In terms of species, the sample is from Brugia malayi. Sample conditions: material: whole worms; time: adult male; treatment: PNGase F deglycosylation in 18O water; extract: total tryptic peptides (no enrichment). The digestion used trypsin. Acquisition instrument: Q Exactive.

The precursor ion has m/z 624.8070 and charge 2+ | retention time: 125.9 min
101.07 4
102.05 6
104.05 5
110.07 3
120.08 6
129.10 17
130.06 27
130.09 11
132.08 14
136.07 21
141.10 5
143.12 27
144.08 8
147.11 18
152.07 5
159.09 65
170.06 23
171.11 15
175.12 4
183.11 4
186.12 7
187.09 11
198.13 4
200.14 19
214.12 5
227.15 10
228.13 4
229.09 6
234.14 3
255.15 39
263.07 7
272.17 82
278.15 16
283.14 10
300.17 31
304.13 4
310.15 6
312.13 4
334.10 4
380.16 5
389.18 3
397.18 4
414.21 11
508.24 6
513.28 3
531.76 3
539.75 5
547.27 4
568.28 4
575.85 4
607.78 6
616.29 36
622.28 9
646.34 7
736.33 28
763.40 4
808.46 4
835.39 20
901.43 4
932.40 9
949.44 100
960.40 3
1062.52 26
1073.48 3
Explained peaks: {"imm(E)": 102.05, "imm(M)": 104.05, "y1-H2O": 129.10, "y1-NH3": 130.09, "y1": 147.11, "imm(W)": 159.09, "int NV-CO": 186.12, "int NV": 214.12, "int LN": 228.13, "int NN": 229.09, "a2": 272.17, "y2": 278.15, "b2": 300.17, "y3-H2O": 389.18, "b3-NH3": 397.18, "b3": 414.21, "y4": 508.24, "b4": 513.28, "y9++": 531.76, "precursor-NH3++": 616.29, "y5": 622.28, "y6": 736.33, "y7": 835.39, "y8-NH3": 932.40, "y8": 949.44, "y9": 1062.52}
Putative IDs:
1. WLNVNNTEMK 99%
Monoisotopic mass: 1247.5969 Da; Precursor mass error: +2.1 ppm; Matched intensity: 61%; Backbone bonds with an ion: 8 of 9; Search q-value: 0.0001; Species: Brugia malayi